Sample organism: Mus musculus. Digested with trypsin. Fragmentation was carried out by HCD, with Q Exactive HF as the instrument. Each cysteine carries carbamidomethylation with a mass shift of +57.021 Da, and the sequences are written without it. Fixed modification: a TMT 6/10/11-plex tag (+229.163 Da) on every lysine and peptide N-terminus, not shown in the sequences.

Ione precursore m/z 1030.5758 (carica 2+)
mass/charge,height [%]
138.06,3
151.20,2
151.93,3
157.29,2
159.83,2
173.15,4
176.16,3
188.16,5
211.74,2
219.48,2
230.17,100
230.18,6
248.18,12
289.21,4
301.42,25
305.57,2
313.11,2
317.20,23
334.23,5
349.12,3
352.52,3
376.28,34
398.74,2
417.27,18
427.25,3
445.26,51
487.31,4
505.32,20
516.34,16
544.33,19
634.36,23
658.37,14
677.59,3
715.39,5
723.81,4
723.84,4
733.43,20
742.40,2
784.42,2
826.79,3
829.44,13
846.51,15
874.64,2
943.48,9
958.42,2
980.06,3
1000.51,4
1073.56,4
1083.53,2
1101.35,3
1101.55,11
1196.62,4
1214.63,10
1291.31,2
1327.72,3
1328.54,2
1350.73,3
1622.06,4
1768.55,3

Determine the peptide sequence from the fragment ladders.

Taking the precursor at m/z 1030.5758 with its charge of 2+, we get a neutral mass of 2059.137 Da.

From a start of water plus a proton (19.018), the y ions read from the C-terminal end:
y1 376.28: +357.26 = K(+229.16)
y2 505.32: +129.04 = E
y3 634.36: +129.04 = E
y4 733.43: +99.07 = V
y5 846.51: +113.08 = L/I
Between the last y ion and the whole peptide (MH+): 1213.63 = unidentified residues

b series, N-terminal residue first, counted from a proton (1.007):
b1 317.20: +316.19 = S with the terminal +229.16
b2 445.26: +128.06 = Q
b3 544.33: +99.07 = V
b4 658.37: +114.04 = N
b5 715.39: +57.02 = G
b6 829.44: +114.05 = N
b7 943.48: +114.04 = N
b8 1000.51: +57.03 = G
b9 1101.55: +101.04 = T
b10 1214.63: +113.08 = L/I
b11 1327.72: +113.09 = L/I

SQVNGNNGTLIVEEK, calculated mass 2059.132 Da, is the peptide that was matched. Telling L from I takes more than these masses.

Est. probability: 99%
Annotated peaks: 376.28 y1+, 505.32 y2+, 634.36 y3+, 733.43 y4+, 846.51 y5+, 317.20 b1+, 445.26 b2+, 544.33 b3+, 658.37 b4+, 715.39 b5+, 829.44 b6+, 943.48 b7+, 1000.51 b8+, 1101.55 b9+, 1214.63 b10+, 1327.72 b11+, 487.31 y2-H2O+, 427.25 b2-H2O+, 1083.53 b9-H2O+, 1196.62 b10-H2O+, 289.21 a1+, 417.27 a2+, 516.34 a3+, 1073.56 a9+, 230.17 whole tag